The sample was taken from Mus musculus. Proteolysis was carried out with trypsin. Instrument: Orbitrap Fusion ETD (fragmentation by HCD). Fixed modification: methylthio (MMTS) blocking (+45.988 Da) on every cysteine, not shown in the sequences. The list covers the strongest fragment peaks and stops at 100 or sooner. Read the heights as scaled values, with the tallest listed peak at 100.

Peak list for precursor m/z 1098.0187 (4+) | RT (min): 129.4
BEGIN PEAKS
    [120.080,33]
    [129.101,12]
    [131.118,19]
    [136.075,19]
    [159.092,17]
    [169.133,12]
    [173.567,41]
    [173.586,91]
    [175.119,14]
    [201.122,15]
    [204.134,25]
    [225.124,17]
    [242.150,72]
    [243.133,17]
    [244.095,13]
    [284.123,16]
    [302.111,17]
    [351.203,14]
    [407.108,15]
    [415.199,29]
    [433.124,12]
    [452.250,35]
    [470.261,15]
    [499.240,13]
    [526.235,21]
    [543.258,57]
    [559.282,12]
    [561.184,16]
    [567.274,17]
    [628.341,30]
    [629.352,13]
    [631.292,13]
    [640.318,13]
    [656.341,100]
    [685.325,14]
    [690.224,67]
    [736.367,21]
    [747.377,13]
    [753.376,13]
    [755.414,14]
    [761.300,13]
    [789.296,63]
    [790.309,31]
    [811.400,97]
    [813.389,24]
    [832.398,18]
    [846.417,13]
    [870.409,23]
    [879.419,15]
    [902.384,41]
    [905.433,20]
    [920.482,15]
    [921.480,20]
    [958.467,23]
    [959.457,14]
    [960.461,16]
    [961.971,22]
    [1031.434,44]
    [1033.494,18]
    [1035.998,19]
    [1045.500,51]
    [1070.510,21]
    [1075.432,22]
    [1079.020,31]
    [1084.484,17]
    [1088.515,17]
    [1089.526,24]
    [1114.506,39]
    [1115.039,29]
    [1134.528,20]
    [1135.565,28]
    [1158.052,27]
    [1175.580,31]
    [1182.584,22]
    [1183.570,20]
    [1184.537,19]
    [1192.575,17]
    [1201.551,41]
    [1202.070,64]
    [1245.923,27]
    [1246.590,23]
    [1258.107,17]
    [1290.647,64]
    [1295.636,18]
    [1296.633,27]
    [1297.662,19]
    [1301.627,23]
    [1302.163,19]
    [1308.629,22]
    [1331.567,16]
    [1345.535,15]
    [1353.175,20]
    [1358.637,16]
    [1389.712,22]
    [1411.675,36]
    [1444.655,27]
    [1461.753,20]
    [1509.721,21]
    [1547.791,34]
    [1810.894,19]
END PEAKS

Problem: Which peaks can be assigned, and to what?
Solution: imm(F) at 120.080; y(1)-H2O+ at 129.101; imm(W) at 159.092; y(2)+ at 204.134; b(2)-NH3+ at 225.124; b(2)+ at 242.150; PGE internal at 284.123; y(3)+ at 351.203; ECQ internal at 407.108; WDI internal at 415.199; PGEC internal at 433.124; y(4)+ at 452.250; QEVI internal at 470.261; b(4)-NH3+ at 526.235; b(4)+ at 543.258; PGECQ internal at 561.184; y(5)+ at 567.274; b(5)+ at 656.341; PGECQE internal at 690.224; b(6)-NH3+ at 736.367; y(7)+ at 811.400; y(16)++ at 905.433; y(8)+ at 958.467; y(17)++ at 961.971; y(9)+ at 1045.500; y(19)-NH3++ at 1070.510; y(19)++ at 1079.020; y(21)++ at 1158.052; y(22)-H2O++ at 1192.575; y(23)++ at 1258.107; y(11)+ at 1295.636; y(11)+ M+1 at 1296.633; y(24)++ at 1301.627; y(13)+ at 1509.721

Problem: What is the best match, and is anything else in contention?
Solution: LQWDIPGECQEVIETSLSSASFLANDVDLHSFPFDTFGK (confidence 0.99)

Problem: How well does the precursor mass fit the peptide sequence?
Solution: Calc. m/z 1098.0146, error +3.7 ppm.

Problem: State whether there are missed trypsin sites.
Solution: None present.

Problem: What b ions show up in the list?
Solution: b2, b4 and b5.